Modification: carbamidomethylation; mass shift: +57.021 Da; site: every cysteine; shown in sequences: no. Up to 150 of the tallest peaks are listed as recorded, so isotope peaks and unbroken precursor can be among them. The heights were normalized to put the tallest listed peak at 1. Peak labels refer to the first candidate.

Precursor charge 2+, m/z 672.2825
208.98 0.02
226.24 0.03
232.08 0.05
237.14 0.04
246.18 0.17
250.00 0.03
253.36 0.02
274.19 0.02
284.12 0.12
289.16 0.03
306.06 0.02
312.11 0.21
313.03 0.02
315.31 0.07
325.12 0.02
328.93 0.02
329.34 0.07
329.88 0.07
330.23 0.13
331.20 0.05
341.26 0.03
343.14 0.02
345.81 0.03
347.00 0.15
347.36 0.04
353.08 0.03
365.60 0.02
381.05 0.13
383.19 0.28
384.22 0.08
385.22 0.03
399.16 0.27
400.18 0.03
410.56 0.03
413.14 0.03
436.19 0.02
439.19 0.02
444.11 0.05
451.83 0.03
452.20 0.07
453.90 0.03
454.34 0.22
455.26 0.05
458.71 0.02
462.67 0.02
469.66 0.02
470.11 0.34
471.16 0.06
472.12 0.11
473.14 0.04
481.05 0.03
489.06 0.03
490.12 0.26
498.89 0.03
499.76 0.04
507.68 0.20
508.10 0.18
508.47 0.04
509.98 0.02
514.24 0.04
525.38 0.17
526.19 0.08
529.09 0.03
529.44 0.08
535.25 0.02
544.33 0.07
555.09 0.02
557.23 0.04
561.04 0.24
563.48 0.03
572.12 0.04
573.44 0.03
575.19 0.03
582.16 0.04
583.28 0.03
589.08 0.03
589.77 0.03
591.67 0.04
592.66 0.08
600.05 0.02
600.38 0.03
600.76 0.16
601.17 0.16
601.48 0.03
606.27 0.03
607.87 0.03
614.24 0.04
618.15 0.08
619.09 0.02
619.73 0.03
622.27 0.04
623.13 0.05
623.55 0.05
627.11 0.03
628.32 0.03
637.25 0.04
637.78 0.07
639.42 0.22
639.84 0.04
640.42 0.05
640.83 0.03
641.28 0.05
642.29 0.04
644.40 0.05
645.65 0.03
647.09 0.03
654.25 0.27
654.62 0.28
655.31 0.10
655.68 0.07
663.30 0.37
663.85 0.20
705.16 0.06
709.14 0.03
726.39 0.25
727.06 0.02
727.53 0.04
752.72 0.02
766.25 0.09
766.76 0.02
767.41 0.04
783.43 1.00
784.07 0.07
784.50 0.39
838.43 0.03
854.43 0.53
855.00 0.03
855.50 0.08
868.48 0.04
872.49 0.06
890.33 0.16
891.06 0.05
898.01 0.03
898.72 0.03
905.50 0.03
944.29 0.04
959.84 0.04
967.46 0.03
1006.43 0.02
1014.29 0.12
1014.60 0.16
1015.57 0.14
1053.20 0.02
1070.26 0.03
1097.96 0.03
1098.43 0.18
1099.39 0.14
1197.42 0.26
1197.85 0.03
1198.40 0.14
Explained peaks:
y2 +VK	246.18
y3 +H	383.19
y4 +A	454.34
y5 +A	525.38
y6 +N	639.42
y7 +S	726.39
y8 +G	783.43
y9 +A	854.43
y10 +C	1014.60
y10²⁺	507.68
y12²⁺ +GE	600.76
b3 +[Formyl]-DGE	330.23
b4 +C	490.12
b5 +A	561.04
b6 +G	618.15
b7 +S	705.16
b9 +NA	890.33
b11 +AH	1098.43
b12 +V	1197.42
b3-H2O	312.11
b4-H2O	472.12
b10-NH3	944.29
prec-H2O²⁺	663.30
y3 iso1	384.22
y4 iso1	455.26
b4-H2O iso1	473.14
y5 iso1	526.19
b6 iso1	619.09
b11 iso1	1099.39
Candidate: [Formyl]-DGECAGSNAAHVK
Assignment confidence: strong
Next best: none
Chemical formula: C52H82N18O22S; Theoretical neutral mass: 1342.5572 Da; Mass error: -5.0 ppm

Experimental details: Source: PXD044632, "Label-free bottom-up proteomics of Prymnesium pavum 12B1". Origin (species): Prymnesium parvum. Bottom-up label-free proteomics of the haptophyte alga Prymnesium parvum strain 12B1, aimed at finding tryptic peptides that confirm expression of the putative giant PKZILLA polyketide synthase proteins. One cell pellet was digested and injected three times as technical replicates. Sample conditions: strain: 12B1; material: lyophilized cell pellet; extract: tryptic peptides (urea/SDS lysate). Enzyme used for proteolysis: trypsin. Measured on Orbitrap Fusion (CID). Expect fragment mass errors of up to 0.5 m/z.